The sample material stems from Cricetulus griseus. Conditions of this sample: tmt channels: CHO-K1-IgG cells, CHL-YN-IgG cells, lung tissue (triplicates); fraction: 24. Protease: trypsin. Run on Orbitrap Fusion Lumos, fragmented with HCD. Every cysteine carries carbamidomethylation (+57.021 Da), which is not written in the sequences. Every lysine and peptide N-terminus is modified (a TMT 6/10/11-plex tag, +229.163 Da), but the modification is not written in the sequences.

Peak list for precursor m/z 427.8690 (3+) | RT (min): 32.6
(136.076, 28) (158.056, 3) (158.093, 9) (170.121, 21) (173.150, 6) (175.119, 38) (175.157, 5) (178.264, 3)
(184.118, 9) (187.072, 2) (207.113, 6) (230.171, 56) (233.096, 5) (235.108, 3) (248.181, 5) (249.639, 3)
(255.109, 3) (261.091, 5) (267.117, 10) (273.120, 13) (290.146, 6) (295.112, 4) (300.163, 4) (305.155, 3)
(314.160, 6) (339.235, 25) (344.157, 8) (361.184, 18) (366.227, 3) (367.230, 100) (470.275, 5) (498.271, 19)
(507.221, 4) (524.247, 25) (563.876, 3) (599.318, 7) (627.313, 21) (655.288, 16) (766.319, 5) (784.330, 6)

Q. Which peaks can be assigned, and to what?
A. 175.119 y1 +R, 290.146 y2 +D, 361.184 y3 +A, 524.247 y4 +Y, 655.288 y5 +M, 784.330 y6 +E, 367.230 b1 +H, 184.118 b1^2, 498.271 b2 +M, 249.639 b2^2, 627.313 b3 +E, 314.160 b3^2, 158.093 y1-NH3, 273.120 y2-NH3, 344.157 y3-NH3, 507.221 y4-NH3, 766.319 y6-H2O, 305.155 b3-H2O^2, 339.235 a1, 470.275 a2, 599.318 a3, 187.072 internal AD, 207.113 internal YA-CO, 233.096 internal ME-CO, 235.108 internal YA, 261.091 internal ME, 267.117 internal MY-CO, 295.112 internal MY, 136.076 imm(Y), 230.171 whole tag

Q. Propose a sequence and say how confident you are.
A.
* HMEMYADR, 99%

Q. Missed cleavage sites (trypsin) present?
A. Zero missed sites.

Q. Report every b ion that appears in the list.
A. b1, b2 and b3.